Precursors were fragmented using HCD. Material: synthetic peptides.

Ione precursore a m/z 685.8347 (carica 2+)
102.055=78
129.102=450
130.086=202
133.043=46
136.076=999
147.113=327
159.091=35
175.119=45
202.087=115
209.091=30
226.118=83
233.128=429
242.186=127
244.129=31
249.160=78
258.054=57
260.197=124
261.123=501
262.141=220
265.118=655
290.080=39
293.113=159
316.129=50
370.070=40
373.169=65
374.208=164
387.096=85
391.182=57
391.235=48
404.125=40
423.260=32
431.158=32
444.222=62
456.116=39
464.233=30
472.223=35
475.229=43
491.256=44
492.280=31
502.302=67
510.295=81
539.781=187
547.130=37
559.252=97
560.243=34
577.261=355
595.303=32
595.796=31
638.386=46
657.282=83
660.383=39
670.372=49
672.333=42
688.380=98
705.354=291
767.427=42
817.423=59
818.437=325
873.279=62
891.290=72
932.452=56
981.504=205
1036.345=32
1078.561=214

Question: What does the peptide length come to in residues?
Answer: 10 residues.

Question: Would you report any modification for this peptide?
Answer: Modifications to report: none.

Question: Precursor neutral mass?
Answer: It is 1369.655 Da, since (m/z − 1.00728) × 2 gives that value.

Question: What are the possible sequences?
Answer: {"YEPYIKWEDK": "firm"}

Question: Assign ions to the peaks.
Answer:
mz,ion
102.055,imm(E)
129.102,y1-H2O
130.086,y1-NH3
136.076,imm(Y)
147.113,y1
159.091,imm(W)
233.128,int PY-CO
242.186,int IK
244.129,y2-H2O
261.123,int PY
262.141,y2
265.118,a2
293.113,b2
316.129,int WE
373.169,y3-H2O
374.208,int PYI
391.182,y3
431.158,int WED
444.222,int KWE
491.256,y7^2
502.302,int PYIK
539.781,y8^2
559.252,y4-H2O
577.261,y4
595.303,y9-H2O^2
595.796,y9-NH3^2
688.380,int PYIKW
705.354,y5
817.423,int PYIKWE
818.437,y6
981.504,y7
1078.561,y8

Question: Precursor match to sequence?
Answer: Calc. m/z 685.8350, error -0.4 ppm.

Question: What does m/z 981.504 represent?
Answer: Peak m/z 981.504 -> y7: the last 7 residues (YIKWEDK), charge 1+.

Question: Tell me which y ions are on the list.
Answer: y1, y2, y3, y4, y5, y6, y7 and y8.